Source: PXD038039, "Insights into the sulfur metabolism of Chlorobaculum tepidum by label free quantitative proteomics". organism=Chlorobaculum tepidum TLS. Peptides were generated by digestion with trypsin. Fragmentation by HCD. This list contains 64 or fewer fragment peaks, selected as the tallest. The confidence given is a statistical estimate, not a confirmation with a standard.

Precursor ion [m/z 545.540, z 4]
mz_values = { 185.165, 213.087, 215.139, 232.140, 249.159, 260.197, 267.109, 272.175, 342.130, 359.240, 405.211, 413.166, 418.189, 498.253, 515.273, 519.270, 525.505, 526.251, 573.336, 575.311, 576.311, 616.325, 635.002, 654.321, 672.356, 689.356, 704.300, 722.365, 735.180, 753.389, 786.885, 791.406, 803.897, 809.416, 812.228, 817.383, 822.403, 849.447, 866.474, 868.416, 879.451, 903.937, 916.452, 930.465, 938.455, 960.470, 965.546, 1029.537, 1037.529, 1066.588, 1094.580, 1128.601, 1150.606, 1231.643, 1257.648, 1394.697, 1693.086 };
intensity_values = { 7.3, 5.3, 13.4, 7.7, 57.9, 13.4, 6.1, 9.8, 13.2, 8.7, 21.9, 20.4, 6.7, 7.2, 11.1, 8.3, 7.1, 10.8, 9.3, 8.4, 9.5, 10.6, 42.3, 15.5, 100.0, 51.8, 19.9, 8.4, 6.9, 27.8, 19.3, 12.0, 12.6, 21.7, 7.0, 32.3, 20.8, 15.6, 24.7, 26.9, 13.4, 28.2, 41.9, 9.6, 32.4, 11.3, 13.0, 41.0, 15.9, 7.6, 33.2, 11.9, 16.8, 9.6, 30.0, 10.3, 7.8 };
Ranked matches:
1) IYGDRPDLVLVEHPDEALK - 99%
Modifications: none | Molecular formula: C98H155N25O31 | Theoretical neutral mass: 2178.1321 Da | Matched intensity: 56% | Protein: UDP-glucose 6-dehydrogenase (CT1177, Q8KD77) | Residues: 366-384 | Order taken from the database: G3-D7, P14-A17, L18-K19
Peak identities:
y2	260.197
y6	672.356
y7	809.416
y7^2	405.211
y8	938.455
y9	1037.529
y9^2	519.270
y10	1150.606
y17^3	635.002
y18^3	689.356
b7	817.383
b8	930.465
b9	1029.537
b9^2	515.273
b17^2	960.470
y7-H2O	791.406
b16-NH3^2	916.452
a2	249.159
internal PD	213.087
internal EH	267.109
internal PDE	342.130
internal PDEA	413.166
internal PDEAL	526.251